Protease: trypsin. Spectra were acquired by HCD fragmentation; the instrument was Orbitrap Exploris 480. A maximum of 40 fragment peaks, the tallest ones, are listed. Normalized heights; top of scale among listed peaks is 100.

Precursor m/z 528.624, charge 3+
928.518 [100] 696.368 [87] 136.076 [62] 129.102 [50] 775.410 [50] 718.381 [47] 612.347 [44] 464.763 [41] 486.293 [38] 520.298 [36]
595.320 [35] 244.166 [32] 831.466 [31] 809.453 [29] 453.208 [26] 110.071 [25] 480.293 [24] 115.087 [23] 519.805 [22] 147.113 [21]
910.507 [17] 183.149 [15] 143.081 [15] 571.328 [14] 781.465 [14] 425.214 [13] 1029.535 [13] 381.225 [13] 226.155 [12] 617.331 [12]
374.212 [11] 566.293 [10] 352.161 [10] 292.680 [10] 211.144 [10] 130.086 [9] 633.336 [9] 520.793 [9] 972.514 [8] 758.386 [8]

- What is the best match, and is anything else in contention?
  - AAGKNIGYLTDVHPK (confident, 99%)

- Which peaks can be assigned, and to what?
  696.368 = y(6) | 136.076 = immonium Y | 129.102 = y(1)-H2O | 775.410 = b(8) | 612.347 = b(7) | 595.320 = y(5) | 244.166 = y(2) | 809.453 = y(7) | 453.208 = int TDVH | 110.071 = immonium H | 480.293 = y(4) | 115.087 = a(2) | 147.113 = y(1) | 143.081 = b(2) | 425.214 = b(5)-NH3 | 1029.535 = y(9) | 381.225 = y(3) | 352.161 = int DVH | 130.086 = y(1)-NH3 | 972.514 = y(8) | 758.386 = b(8)-NH3
Apparently also in the isolation window: KPITMPLEK, 2+, precursor 528.81. Ions: 226.155 = b(2) | 486.293 = y(4) | 571.328 = b(5) | 617.331 = y(5) | 718.381 = y(6) | 781.465 = b(7) | 831.466 = y(7) | 910.507 = b(8) | 928.518 = y(8)